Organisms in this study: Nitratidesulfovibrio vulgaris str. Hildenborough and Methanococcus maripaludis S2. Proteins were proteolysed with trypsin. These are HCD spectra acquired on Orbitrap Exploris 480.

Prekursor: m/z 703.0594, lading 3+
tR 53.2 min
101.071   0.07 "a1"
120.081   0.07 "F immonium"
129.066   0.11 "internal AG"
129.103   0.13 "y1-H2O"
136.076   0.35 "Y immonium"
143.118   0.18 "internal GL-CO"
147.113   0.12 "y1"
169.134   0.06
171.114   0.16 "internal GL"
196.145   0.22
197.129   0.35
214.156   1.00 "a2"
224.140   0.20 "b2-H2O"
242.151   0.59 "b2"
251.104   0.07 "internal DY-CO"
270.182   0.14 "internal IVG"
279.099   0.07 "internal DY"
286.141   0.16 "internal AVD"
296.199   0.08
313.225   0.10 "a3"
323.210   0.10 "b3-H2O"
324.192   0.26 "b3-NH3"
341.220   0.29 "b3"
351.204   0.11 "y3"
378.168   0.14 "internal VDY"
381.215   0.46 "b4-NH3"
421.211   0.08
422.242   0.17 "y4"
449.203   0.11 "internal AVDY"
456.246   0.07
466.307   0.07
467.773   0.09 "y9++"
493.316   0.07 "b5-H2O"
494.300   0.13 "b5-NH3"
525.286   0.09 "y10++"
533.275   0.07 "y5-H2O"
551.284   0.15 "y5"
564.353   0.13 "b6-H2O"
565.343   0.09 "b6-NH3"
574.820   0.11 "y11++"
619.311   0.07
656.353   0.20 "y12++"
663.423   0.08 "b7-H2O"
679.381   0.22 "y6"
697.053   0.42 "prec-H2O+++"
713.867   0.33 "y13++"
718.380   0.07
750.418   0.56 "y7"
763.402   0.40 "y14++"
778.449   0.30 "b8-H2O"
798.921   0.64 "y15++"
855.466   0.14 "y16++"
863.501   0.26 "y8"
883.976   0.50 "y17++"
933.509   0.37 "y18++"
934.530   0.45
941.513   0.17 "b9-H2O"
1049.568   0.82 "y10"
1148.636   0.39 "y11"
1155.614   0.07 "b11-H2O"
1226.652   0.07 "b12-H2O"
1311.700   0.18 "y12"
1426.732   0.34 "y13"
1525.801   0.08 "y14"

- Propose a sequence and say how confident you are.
  QIVGLAVDYVDAIAKEAGFK
Confidence: 99%

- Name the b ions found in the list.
  b2 and b3.